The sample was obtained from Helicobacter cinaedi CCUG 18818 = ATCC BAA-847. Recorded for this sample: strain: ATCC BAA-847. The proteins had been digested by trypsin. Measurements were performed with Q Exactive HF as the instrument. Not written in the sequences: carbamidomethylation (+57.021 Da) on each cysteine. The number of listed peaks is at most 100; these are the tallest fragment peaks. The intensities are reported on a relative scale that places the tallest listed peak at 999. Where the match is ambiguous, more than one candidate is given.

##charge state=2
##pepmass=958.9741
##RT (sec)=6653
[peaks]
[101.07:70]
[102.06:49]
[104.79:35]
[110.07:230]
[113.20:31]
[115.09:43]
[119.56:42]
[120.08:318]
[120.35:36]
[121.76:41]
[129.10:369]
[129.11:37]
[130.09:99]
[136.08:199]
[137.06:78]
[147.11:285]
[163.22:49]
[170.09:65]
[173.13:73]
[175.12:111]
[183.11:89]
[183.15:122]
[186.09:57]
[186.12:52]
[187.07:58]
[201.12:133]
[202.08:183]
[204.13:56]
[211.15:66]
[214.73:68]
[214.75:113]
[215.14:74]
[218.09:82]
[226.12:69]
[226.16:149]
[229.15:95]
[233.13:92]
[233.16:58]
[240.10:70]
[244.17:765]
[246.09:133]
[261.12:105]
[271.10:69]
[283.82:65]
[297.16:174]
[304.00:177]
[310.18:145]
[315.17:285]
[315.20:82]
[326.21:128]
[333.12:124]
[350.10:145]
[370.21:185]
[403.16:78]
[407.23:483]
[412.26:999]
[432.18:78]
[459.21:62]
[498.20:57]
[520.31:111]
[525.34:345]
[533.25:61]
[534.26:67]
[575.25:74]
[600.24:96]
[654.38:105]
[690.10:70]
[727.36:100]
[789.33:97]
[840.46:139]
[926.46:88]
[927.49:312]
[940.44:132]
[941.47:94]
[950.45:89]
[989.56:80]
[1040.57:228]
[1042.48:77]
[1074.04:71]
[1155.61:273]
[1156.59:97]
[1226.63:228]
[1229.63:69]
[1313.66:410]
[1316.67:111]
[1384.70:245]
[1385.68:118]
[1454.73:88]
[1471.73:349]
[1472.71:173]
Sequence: LSNMSASADISWELPAPK, probability 99%
Modified residues: none | Chemical formula: C84H133N21O28S | Monoisotopic mass: 1915.9350 Da | Mass error: -0.7 ppm | Matched intensity: 55% | Backbone bonds with an ion: 16 of 17 | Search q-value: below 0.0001 | From protein: Outer membrane protein (HCBAA847_0796, A0AAI8MLX4) | Residues: 227-244 | Species: Helicobacter cinaedi | Precursor neutral mass: 1915.934 Da
Peak assignments: 102.06 -> immonium E, 129.10 -> y1-H2O, 130.09 -> y1-NH3, 147.11 -> y1, 173.13 -> a2, 183.11 -> b2-H2O, 187.07 -> internal AD, 201.12 -> b2, 202.08 -> internal SN, 218.09 -> internal NM-CO, 226.16 -> y2-H2O, 244.17 -> y2, 246.09 -> internal NM, 297.16 -> b3-H2O, 315.17 -> b3, 315.20 -> y3, 333.12 -> internal SNM, 403.16 -> internal SWE, 412.26 -> y4, 525.34 -> y5, 654.38 -> y6, 727.36 -> y14-H2O++, 840.46 -> y7, 927.49 -> y8, 950.45 -> p-NH3++, 1040.57 -> y9, 1155.61 -> y10, 1226.63 -> y11, 1313.66 -> y12, 1384.70 -> y13, 1454.73 -> y14-NH3, 1471.73 -> y14